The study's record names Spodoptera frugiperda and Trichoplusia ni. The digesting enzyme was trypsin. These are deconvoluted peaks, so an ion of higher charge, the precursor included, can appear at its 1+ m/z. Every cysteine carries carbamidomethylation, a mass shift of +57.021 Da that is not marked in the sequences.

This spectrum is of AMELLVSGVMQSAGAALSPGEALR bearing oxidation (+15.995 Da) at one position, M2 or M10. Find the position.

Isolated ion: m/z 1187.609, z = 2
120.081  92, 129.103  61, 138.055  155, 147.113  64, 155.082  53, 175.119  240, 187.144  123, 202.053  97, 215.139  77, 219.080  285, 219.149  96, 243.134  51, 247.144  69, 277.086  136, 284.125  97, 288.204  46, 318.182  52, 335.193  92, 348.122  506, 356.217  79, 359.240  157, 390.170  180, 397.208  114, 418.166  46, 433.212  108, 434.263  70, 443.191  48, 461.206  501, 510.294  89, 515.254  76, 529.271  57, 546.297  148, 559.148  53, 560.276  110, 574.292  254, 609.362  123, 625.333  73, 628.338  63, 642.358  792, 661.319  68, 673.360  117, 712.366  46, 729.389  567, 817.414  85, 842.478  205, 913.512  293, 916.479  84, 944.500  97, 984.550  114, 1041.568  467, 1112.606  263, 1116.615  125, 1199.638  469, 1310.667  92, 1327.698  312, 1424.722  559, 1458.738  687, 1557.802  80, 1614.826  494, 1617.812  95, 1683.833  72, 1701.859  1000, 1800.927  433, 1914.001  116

The modification is placed on M2, which gives AM[+15.9949]ELLVSGVMQSAGAALSPGEALR. On the basis of b3 at 348.122, y15 at 1458.738 and y18 at 1701.859, the site that fits is M2, not M10.

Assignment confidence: 99%
Fragment assignments: b2-CH4SO at 155.08, y1 at 175.12, int(EL-CO) at 215.14, b2 at 219.08, int(EL) at 243.13, int(M[+15.9949]E) at 277.09, b3-CH4SO at 284.13, y2 at 288.20, b3 at 348.12, int(ELL) at 356.22, y3 at 359.24, int(M[+15.9949]EL) at 390.17, b4-CH4SO at 397.21, a4 at 433.21, b4-H2O at 443.19, b4 at 461.21, b5-CH4SO at 510.29, a5 at 546.30, b5 at 574.29, b6-CH4SO at 609.36, y6-NH3 at 625.33, y6 at 642.36, b6 at 673.36, y7-NH3 at 712.37, y7 at 729.39, b8 at 817.41, y8 at 842.48, y9 at 913.51, b9 at 916.48, y10 at 984.55, y11 at 1041.57, y12 at 1112.61, y13 at 1199.64, y14-NH3 at 1310.67, y14 at 1327.70, y15 at 1458.74, y16 at 1557.80, y17 at 1614.83, y18 at 1701.86, y19 at 1800.93, y20 at 1914.00